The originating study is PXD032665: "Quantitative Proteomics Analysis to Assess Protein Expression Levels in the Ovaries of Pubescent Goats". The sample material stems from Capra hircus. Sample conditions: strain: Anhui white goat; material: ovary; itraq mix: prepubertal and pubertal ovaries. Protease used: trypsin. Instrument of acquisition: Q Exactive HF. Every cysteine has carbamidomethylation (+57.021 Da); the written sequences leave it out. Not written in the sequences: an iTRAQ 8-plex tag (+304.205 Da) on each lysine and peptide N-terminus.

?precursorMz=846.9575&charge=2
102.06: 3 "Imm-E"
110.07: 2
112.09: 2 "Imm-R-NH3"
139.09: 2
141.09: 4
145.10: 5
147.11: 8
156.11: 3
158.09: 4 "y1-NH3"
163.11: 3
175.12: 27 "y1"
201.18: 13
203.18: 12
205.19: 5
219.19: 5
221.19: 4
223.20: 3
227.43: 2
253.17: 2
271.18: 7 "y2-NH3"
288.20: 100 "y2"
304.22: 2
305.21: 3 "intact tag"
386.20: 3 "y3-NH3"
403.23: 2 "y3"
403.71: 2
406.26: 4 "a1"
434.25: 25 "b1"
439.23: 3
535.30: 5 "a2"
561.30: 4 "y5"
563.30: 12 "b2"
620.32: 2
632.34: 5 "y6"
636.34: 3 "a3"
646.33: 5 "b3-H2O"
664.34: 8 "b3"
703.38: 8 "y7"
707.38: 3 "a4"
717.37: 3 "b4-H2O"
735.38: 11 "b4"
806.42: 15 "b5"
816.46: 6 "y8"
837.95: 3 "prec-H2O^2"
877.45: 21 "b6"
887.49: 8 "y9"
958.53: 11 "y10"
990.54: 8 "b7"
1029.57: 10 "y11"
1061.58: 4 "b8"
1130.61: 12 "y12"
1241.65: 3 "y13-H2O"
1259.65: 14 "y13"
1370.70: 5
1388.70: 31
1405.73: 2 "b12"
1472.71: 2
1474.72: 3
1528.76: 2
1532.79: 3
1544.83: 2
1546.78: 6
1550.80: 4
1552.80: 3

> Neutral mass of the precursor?
The value is 1691.900 Da, the product of (m/z − 1.00728) and 2.

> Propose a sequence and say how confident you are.
#1 EETAAALAAGTDIR - 0.99